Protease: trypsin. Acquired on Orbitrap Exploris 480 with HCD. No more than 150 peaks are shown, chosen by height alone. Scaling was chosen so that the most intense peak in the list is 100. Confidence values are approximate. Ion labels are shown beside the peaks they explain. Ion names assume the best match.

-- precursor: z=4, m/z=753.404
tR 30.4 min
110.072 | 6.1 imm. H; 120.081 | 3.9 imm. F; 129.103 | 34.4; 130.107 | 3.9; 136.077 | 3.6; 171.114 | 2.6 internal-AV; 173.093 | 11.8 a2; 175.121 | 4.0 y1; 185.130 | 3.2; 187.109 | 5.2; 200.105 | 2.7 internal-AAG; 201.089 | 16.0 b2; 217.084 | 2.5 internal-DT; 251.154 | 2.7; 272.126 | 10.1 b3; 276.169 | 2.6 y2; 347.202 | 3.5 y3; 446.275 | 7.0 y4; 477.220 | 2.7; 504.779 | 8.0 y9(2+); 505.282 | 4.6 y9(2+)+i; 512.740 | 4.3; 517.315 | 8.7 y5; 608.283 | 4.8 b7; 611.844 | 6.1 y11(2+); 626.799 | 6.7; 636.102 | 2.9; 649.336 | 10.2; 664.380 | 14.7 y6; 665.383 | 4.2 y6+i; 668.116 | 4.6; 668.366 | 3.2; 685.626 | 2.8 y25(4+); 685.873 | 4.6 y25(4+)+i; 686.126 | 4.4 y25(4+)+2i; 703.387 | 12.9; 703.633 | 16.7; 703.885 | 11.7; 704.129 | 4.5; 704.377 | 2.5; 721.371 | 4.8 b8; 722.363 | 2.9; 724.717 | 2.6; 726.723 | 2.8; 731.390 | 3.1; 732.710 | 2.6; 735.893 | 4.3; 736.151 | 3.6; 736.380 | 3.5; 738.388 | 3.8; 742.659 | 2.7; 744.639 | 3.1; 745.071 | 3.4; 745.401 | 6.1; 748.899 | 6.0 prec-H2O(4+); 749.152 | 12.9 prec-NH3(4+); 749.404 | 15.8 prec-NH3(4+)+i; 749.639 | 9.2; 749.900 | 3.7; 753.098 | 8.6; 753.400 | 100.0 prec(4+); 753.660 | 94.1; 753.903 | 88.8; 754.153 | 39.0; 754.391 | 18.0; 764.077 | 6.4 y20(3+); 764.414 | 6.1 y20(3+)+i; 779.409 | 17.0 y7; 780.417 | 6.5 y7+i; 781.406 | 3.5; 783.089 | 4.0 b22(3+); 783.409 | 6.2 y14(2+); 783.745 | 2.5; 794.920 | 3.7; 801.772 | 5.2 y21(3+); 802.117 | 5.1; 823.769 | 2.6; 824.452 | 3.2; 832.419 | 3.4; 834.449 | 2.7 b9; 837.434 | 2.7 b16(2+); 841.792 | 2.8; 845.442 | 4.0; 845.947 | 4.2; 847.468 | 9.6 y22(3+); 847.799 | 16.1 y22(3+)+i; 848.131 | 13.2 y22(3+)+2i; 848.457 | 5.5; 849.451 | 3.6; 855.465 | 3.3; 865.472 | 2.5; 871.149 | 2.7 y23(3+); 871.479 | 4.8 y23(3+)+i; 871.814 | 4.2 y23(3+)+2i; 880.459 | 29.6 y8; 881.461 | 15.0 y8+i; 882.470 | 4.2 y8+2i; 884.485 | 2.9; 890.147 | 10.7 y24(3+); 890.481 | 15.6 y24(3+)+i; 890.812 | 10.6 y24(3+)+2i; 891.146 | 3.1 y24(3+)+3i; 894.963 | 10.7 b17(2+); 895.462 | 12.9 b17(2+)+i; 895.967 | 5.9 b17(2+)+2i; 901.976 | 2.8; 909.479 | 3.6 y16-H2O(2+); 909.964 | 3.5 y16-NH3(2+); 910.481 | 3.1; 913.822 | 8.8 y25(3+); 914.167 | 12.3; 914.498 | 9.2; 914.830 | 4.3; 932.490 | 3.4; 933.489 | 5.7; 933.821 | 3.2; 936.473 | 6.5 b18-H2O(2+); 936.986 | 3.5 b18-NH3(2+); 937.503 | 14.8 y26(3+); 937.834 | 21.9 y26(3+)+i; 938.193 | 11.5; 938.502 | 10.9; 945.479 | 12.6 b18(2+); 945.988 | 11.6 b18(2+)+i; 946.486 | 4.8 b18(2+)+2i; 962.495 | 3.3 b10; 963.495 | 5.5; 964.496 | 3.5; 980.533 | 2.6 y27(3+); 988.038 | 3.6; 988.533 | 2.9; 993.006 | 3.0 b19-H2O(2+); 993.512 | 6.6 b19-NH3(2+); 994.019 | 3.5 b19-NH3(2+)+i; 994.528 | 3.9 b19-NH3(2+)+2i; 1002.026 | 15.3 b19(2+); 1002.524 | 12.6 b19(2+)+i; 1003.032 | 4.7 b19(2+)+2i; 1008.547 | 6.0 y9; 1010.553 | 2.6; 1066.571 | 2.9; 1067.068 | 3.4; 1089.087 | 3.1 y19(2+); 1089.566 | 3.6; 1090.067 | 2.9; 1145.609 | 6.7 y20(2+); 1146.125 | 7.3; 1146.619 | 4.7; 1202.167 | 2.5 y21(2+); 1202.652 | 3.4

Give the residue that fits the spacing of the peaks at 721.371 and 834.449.
The spacing comes out at 113.078. That corresponds to leucine or isoleucine (L/I), residue mass 113.084.

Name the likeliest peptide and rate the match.
1. AEAAGAHIIQVNNRDLDTLKTDFAVATR | 99%